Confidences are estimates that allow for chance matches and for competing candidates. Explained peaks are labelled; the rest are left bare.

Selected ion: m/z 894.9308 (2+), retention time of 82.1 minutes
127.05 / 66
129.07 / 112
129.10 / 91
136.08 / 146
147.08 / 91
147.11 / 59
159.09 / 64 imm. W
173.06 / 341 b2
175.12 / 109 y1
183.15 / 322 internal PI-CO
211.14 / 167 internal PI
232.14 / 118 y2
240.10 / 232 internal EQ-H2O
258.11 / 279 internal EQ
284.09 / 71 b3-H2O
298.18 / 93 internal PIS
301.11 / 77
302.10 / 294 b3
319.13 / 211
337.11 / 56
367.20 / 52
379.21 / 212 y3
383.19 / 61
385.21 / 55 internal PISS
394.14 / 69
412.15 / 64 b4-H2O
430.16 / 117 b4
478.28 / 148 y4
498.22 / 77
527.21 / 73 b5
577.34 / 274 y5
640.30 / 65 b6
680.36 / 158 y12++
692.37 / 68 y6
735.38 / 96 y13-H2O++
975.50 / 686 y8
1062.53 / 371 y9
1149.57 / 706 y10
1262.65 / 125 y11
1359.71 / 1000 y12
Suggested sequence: GDEQPISSPWDVVFGR
Confidence in the match: very strong
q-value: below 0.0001
Protein's organism: Bos taurus
Residues whose order the peaks leave open: G1-D2, P9-W10

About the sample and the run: Species sampled: Bos taurus. Sample conditions: strain: German Holstein; material: kidney cortex and medulla; medium: total mixed ration, 15% crude protein. The enzyme used for digestion was trypsin. The experiment used Q Exactive HF as its mass spectrometer.